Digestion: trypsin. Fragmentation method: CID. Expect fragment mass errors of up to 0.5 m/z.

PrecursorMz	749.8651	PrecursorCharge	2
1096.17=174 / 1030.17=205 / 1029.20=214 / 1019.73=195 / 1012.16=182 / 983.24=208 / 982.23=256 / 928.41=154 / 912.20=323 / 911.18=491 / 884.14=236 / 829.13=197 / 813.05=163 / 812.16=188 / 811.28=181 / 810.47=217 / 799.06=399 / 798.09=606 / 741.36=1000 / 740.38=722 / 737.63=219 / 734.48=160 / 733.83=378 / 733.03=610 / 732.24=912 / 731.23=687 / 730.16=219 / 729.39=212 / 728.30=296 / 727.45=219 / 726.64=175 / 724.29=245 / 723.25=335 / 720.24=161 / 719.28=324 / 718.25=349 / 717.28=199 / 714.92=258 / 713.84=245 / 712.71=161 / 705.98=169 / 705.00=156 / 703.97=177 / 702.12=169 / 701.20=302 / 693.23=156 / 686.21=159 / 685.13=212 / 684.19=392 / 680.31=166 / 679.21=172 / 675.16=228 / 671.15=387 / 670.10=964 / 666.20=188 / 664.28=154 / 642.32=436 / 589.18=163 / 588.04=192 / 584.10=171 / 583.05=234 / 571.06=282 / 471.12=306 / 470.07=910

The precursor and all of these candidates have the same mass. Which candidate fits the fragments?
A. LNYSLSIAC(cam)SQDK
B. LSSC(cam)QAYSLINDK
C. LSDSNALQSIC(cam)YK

The answer is LSDSNALQSIC(cam)YK, option C. The number of matched b and y ions is 1 for A, 2 for B and 12 for C.

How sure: almost certain, 99%
Peak labels: y3+ 470.07, y4+ 583.05, y5+ 670.10, y6+ 798.09, y7+ 911.18, y8+ 982.23, y9+ 1096.17, y12++ 693.23, b6+ 588.04, b7+ 701.20, b8+ 829.13, b10+ 1029.20, b6-NH3+ 571.06, b8-NH3+ 812.16, precursor-H2O++ 740.38, y3+ 13C 471.12, y5+ 13C 671.15, b7+ 13C 702.12, y6+ 13C 799.06, y7+ 13C 912.20